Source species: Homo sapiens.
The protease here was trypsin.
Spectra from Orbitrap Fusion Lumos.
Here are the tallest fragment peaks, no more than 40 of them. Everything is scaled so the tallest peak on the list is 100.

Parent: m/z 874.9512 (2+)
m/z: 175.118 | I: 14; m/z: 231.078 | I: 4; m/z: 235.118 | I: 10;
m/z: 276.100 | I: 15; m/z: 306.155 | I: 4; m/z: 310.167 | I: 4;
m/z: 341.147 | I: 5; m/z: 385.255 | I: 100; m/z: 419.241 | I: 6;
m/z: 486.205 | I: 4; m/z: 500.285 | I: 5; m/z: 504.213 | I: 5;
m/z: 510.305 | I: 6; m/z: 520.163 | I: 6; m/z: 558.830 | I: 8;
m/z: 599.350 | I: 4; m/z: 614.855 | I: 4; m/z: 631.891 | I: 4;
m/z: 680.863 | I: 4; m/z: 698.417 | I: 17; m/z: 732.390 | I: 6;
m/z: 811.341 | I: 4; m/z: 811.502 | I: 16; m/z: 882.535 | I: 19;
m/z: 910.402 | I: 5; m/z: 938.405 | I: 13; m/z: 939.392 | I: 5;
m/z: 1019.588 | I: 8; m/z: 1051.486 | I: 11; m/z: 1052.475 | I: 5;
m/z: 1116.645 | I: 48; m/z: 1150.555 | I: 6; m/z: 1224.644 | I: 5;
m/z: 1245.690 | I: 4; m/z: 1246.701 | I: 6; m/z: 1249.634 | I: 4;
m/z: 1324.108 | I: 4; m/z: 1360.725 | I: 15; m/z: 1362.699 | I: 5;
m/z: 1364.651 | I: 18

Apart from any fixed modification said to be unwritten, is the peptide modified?
No modifications to list.

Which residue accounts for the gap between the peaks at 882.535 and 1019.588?
The two peaks differ by 137.053; this matches histidine (H), residue mass 137.059.

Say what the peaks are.
175.118 y1+; 385.255 y3+; 500.285 y4+; 599.350 y5+; 698.417 y6+; 811.502 y7+; 882.535 y8+; 1019.588 y9+; 510.305 y9++; 1116.645 y10+; 558.830 y10++; 1245.690 y11+; 1360.725 y12+; 680.863 y12++; 276.100 b3+; 504.213 b5+; 938.405 b9+; 1051.486 b10+; 1150.555 b11+; 1249.634 b12+; 1364.651 b13+; 486.205 b5-H2O+; 910.402 a9+; 235.118 internal PH; 306.155 internal PHA; 419.241 internal PHAI; 1246.701 y11+ isotope

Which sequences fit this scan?
SGMIDEPHAIVVDPLR
Match confidence: very high